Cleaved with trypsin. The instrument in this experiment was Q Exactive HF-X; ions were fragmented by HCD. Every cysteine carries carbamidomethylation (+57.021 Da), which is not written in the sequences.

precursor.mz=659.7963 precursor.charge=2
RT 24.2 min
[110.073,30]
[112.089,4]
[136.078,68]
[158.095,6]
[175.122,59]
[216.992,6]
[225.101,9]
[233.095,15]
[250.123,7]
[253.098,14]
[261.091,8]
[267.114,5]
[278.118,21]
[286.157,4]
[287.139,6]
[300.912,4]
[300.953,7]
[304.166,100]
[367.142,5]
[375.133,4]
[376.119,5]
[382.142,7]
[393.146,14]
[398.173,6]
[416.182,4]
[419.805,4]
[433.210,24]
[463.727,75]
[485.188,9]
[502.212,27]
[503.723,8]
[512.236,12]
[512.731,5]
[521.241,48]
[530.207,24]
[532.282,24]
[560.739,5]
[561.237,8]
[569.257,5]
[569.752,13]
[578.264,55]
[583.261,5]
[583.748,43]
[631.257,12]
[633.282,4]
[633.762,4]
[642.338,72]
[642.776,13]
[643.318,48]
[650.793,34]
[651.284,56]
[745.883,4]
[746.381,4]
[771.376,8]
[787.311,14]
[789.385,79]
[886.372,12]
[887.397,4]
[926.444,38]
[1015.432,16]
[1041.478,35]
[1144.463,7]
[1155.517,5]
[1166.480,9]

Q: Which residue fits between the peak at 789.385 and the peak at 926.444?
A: The spacing comes out at 137.059. That corresponds to histidine (H), residue mass 137.059.

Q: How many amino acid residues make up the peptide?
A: Its length is 10 residues.

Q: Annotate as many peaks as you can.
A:
ion	m/z
y1	175.12
y2	304.17
y3	433.21
y4	532.28
y6	789.39
y7	926.44
y7^2+	463.73
y8	1041.48
y8^2+	521.24
y9	1155.52
y9^2+	578.26
b2	278.12
b3	393.15
b4	530.21
b6	787.31
b8	1015.43
b9	1144.46
y1-NH3	158.10
y2-H2O	286.16
y2-NH3	287.14
y3-NH3	416.18
y5-NH3	643.32
y6-H2O	771.38
y8-H2O^2+	512.24
y8-NH3^2+	512.73
y9-H2O^2+	569.26
y9-NH3^2+	569.75
b2-NH3	261.09
b3-H2O	375.13
b3-NH3	376.12
a2	250.12
a4	502.21
precursor-H2O^2+	650.79
precursor-NH3^2+	651.28
internal DH-CO	225.10
internal DH	253.10
internal HE	267.11
internal NDH	367.14
internal DHE	382.14
imm H	110.07
imm R-NH3	112.09
imm Y	136.08

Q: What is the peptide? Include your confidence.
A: YNDHEQVEER
Chance of being right: 0.99

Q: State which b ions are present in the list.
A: b2, b3, b4, b6, b8 and b9.

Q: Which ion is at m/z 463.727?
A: m/z 463.727 is labelled y7^2+, which refers to the last 7 residues (HEQVEER), charge 2+.